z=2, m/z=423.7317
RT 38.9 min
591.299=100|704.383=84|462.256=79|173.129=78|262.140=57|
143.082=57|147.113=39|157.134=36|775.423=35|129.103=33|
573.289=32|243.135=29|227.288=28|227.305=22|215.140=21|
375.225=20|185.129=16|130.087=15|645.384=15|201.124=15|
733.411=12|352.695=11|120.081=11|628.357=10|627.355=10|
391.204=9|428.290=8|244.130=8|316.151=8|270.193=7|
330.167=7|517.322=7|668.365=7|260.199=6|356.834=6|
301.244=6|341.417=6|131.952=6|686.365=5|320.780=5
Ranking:
  AAIESLDK - firm, 99%
Modified residues: none | Formula: C36H63N9O14 | Mass error: -0.7 ppm | Matched intensity: 81% | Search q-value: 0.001 | Measured neutral mass: 845.449 Da | Order not fixed by the main ion series: none
Fragment ions: 129.103 y1-H2O, 130.087 y1-NH3, 143.082 b2, 147.113 y1, 157.134 internal-AI-CO, 173.129 internal-SL-CO, 185.129 internal-AI, 201.124 internal-SL, 215.140 internal-IE-CO, 243.135 internal-IE, 244.130 y2-H2O, 262.140 y2, 316.151 internal-SLD, 330.167 internal-IES, 352.695 y6(2+), 375.225 y3, 462.256 y4, 573.289 y5-H2O, 591.299 y5, 704.383 y6, 775.423 y7

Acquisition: The biological material was derived from Arabidopsis thaliana. The digest was prepared with trypsin. Measured on Orbitrap Exploris 480 (HCD).